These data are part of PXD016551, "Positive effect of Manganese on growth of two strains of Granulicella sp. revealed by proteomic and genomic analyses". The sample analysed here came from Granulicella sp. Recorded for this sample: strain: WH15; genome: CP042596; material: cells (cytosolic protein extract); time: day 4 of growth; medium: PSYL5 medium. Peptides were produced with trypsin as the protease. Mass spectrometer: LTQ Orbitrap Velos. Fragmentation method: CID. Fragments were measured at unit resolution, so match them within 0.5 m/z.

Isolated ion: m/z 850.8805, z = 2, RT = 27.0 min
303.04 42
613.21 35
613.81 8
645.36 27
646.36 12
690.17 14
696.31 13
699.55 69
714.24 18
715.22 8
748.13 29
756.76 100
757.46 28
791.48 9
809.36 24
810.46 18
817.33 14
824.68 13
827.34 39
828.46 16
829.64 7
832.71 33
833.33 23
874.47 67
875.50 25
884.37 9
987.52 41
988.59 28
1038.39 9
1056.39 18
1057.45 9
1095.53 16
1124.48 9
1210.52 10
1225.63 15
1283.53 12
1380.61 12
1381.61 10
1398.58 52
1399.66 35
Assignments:
303.04: y2
613.21: y11^2+
645.36: y5
646.36: y5 isotope
696.31: b7-18
699.55: y13^2+
714.24: b7
715.22: b7 isotope
756.76: y14^2+
809.36: b8-18
817.33: y7
827.34: b8
828.46: b8 isotope
874.47: y8
875.50: y8 isotope
884.37: b9
987.52: y9
988.59: y9 isotope
1038.39: b11-18
1056.39: b11
1057.45: b11 isotope
1124.48: y10
1225.63: y11
1283.53: b13
1380.61: b14-18 or y13-17
1398.58: b14
1399.66: b14 isotope
Suggested sequence: STN(+0.98)GDTHLGGDNLDQR
Certainty: 0.98
Lower-ranked matches: none in contention
PTMs: deamidation on N3
Calculated monoisotopic mass: 1699.7398 Da
Error: +3.9 ppm
Backbone bonds with an ion: 10 of 15
Measured neutral mass: 1699.746 Da